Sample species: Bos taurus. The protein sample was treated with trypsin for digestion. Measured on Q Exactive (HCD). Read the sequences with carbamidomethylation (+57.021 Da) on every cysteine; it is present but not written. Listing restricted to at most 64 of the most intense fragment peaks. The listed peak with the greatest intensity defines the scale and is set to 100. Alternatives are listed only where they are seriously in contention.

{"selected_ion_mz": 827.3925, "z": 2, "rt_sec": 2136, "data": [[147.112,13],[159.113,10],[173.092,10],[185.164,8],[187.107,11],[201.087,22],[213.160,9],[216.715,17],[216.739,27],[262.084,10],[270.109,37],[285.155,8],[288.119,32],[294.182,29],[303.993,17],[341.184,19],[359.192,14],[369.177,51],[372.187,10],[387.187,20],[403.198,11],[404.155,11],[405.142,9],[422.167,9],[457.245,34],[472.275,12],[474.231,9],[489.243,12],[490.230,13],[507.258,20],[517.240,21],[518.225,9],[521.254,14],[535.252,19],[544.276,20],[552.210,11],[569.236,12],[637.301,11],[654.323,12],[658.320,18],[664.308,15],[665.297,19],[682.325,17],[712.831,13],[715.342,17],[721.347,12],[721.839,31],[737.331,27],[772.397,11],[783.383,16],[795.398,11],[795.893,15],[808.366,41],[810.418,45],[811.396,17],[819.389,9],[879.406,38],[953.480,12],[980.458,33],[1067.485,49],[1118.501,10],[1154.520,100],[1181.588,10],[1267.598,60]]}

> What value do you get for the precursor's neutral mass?
That works out to 1652.770 Da: (m/z − 1.00728) × 2.

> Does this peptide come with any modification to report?
No reportable modification.

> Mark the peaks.
y1: 147.112
y5: 521.254
y7: 737.331
y8: 808.366
y9: 879.406
y10: 980.458
y11: 1067.485
y12: 1154.520
y13: 1267.598
b2: 201.087
b3: 288.119
b4: 387.187
b3-H2O: 270.109
b4-H2O: 369.177
a2: 173.092
a4: 359.192
internal SV-CO: 159.113
internal VL-CO: 185.164
internal SV: 187.107
internal VL: 213.160

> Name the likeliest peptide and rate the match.
AESVLSSTAASESTADK 99%

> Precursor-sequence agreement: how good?
Since the calculated m/z is 827.3943, the error works out to -2.2 ppm.